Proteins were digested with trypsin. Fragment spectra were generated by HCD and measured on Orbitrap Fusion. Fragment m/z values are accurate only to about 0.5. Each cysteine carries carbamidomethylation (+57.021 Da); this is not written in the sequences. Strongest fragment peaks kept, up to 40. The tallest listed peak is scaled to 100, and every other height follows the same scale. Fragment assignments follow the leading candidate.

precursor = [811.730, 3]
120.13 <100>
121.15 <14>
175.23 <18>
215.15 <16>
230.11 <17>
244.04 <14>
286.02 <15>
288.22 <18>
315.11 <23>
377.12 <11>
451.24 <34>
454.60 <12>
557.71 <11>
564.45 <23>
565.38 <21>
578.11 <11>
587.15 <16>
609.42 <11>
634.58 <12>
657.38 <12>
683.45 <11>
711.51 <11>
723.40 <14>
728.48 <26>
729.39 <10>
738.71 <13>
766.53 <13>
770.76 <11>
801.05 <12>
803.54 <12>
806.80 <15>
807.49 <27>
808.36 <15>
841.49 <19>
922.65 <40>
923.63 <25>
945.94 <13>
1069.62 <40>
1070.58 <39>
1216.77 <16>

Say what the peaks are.
* 175.23 = y1 +R
* 288.22 = y2 +L
* 451.24 = y3 +Y
* 564.45 = y4 +I
* 807.49 = y6 +NE
* 922.65 = y7 +D
* 1069.62 = y8 +F
* 1216.77 = y9 +F
* 215.15 = b2 +VD
* 657.38 = b7
* 728.48 = b8 +A
* 841.49 = b9 +I
* 609.42 = b12++ +TQF
* 120.13 = imm. F
* 729.39 = b8 iso1
* 808.36 = y6 iso1
* 923.63 = y7 iso1

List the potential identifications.
VDAGADQAITQFFFDNEIYLR
Est. probability: 0.99

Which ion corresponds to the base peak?
That peak, m/z 120.13, is imm. F: the immonium ion of phenylalanine.

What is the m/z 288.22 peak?
m/z: 288.22 | Ion: y2 | Description: the last 2 residues (LR), charge 1+